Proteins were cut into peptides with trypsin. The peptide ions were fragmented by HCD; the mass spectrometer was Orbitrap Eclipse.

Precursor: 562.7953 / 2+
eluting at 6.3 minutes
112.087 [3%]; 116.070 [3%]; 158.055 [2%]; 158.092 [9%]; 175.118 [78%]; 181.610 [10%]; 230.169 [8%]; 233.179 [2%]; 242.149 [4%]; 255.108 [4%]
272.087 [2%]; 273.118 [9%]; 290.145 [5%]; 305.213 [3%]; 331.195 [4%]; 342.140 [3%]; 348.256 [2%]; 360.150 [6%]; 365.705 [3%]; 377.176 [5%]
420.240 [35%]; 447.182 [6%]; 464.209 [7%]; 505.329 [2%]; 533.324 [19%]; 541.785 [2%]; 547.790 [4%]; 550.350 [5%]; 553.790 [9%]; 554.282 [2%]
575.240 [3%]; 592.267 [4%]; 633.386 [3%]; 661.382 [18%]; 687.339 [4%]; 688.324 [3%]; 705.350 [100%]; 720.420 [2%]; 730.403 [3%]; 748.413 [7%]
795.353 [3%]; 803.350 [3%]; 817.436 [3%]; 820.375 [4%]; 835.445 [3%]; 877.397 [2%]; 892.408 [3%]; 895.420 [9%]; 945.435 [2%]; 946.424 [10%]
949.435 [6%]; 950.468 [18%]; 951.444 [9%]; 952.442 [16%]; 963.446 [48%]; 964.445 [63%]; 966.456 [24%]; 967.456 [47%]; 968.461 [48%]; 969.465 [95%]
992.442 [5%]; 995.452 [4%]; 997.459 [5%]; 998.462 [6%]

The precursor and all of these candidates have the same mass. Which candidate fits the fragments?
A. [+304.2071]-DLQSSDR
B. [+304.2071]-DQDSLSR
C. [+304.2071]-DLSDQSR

Answer: A

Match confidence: 0.99
Ions assigned: 705.350 = y6 | 175.118 = y1 | 420.240 = b1 | 533.324 = b2 | 661.382 = b3 | 950.468 = b6 | 273.118 = y2-NH3 | 158.092 = y1-NH3 | 553.790 = p-H2O 2+ | 748.413 = b4 | 464.209 = y4 | 447.182 = y4-NH3 | 360.150 = y3-NH3 | 290.145 = y2 | 377.176 = y3 | 592.267 = y5 | 687.339 = y6-H2O | 242.149 = int LQ | 730.403 = b4-H2O | 835.445 = b5 | 688.324 = y6-NH3 | 633.386 = a3 | 575.240 = y5-NH3 | 305.213 = whole tag | 112.087 = Imm-R-NH3 | 817.436 = b5-H2O | 554.282 = p-NH3 2+ | 505.329 = a2 | 720.420 = a4